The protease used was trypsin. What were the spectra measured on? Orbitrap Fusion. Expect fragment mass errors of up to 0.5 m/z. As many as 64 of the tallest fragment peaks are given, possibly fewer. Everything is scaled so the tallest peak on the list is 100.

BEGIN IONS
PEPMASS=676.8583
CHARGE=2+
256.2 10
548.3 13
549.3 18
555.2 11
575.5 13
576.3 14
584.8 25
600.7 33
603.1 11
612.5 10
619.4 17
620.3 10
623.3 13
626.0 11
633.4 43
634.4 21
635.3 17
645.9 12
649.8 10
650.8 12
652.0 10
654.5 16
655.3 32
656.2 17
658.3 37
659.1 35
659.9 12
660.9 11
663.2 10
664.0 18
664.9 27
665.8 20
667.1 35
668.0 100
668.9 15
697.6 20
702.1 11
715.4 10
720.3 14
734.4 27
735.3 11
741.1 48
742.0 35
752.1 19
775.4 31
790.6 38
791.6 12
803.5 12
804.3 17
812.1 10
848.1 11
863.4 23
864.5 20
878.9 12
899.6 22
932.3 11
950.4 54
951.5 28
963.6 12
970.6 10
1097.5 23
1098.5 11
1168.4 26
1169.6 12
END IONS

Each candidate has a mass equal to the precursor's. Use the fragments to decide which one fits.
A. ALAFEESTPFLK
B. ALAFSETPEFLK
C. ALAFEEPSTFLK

Best fit: B

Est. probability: 99%
Peak labels:
| m/z | ion |
|---|---|
| 668.0 | prec-H2O++ |
| 950.4 | y(8) |
| 633.4 | y(5) |
| 951.5 | y(8) 13C |
| 734.4 | y(6) |
| 584.8 | y(10)++ |
| 863.4 | y(7) |
| 1097.5 | y(9) |
| 634.4 | y(5) 13C |
| 549.3 | y(9)++ |
| 619.4 | b(6) |
| 720.3 | b(7) |
| 735.3 | y(6) 13C |
| 1098.5 | y(9) 13C |
| 256.2 | b(3) |